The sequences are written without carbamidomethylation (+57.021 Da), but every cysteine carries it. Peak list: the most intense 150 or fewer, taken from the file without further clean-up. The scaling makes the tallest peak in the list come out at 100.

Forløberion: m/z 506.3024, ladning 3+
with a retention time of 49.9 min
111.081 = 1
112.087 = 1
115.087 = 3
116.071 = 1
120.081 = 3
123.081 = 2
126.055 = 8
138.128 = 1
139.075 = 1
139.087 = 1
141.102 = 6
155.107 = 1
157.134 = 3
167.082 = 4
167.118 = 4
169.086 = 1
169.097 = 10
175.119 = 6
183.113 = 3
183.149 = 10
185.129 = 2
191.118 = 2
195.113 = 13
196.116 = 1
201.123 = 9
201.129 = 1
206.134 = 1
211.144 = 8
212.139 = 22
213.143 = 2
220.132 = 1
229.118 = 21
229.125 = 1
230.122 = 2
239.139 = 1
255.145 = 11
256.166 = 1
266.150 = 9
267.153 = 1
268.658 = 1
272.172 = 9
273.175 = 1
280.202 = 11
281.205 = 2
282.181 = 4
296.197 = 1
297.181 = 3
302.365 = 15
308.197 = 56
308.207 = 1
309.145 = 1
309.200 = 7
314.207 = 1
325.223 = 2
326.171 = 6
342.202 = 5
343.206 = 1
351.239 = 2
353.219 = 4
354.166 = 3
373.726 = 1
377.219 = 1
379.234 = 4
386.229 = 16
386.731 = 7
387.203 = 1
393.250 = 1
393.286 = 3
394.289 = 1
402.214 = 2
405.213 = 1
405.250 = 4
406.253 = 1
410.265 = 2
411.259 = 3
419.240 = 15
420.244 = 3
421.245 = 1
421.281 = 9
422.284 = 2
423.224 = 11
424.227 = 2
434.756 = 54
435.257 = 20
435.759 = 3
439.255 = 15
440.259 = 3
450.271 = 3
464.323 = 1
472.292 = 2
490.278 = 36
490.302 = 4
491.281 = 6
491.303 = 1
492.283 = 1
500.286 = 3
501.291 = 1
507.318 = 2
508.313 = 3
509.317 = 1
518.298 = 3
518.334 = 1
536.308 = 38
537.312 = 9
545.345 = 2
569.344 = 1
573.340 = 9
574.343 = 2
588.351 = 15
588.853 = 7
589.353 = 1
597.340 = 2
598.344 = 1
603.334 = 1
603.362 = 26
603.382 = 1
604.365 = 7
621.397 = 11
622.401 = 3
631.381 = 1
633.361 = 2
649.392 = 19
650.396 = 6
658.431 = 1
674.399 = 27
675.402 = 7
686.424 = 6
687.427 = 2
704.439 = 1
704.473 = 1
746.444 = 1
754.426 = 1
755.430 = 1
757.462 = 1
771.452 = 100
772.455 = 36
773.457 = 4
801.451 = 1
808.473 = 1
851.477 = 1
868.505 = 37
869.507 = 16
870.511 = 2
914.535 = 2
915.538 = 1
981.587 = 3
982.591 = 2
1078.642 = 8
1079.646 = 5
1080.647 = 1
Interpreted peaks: 175.119 y1; 272.172 y2; 419.240 y3; 490.278 y4; 603.362 y5; 674.399 y6; 771.452 y7; 386.229 y7++; 868.505 y8; 434.756 y8++; 981.587 y9; 1078.642 y10; 588.351 y11++; 229.118 b2; 342.202 b3; 439.255 b4; 536.308 b5; 649.392 b6; 746.444 b7; 914.535 b9; 255.145 y2-NH3; 402.214 y3-NH3; 754.426 y7-NH3; 851.477 y8-NH3; 518.298 b5-H2O; 631.381 b6-H2O; 201.123 a2; 314.207 a3; 411.259 a4; 508.313 a5; 621.397 a6; 141.102 int PA-CO; 157.134 int AL-CO; 167.118 int PP-CO; 169.097 int PA; 183.149 int IP-CO; 185.129 int AL; 195.113 int PP; 211.144 int IP; 256.166 int ALA; 266.150 int PPA; 282.181 int PAL; 308.197 int IPP; 326.171 int DIP; 353.219 int PALA; 379.234 int LPPA; 405.250 int PPLP; 421.281 int IPPL; 423.224 int DIPP; 450.271 int PPALA; 500.286 int PALAF; 573.340 int PPLPPA; 597.340 int PPALAF; 112.087 immonium R-NH3; 120.081 immonium F; 196.116 int PP iso1; 230.122 b2 iso1; 267.153 int PPA iso1; 273.175 y2 iso1; 309.200 int IPP iso1; 343.206 b3 iso1; 386.731 y7++ iso1; 406.253 int PPLP iso1; 420.244 y3 iso1; 421.245 y3 iso2; 422.284 int IPPL iso1; 424.227 int DIPP iso1; 435.257 y8++ iso1; 435.759 y8++ iso2; 440.259 b4 iso1; 491.281 y4 iso1; 492.283 y4 iso2; 501.291 int PALAF iso1; 509.317 a5 iso1; 537.312 b5 iso1; 574.343 int PPLPPA iso1; 588.853 y11++ iso1; 589.353 y11++ iso2; 598.344 int PPALAF iso1; 604.365 y5 iso1; 622.401 a6 iso1; 650.396 b6 iso1; 675.402 y6 iso1; 755.430 y7-NH3 iso1; 772.455 y7 iso1; 773.457 y7 iso2; 869.507 y8 iso1; 870.511 y8 iso2; 915.538 b9 iso1; 982.591 y9 iso1; 1079.646 y10 iso1; 1080.647 y10 iso2
Peptide: IDIPPLPPALAFPR [0.99]
Modifications: none
Calculated mass: 1515.8813 Da
Share of listed intensity explained: 86%
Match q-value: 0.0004
Precursor neutral mass: 1515.885 Da
Residues the ladder does not order: I1-D2

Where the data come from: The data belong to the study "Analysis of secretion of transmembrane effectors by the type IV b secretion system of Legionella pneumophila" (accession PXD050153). Biological source: Legionella pneumophila. Proteolysis: trypsin. Spectra were recorded on Q Exactive using HCD fragmentation.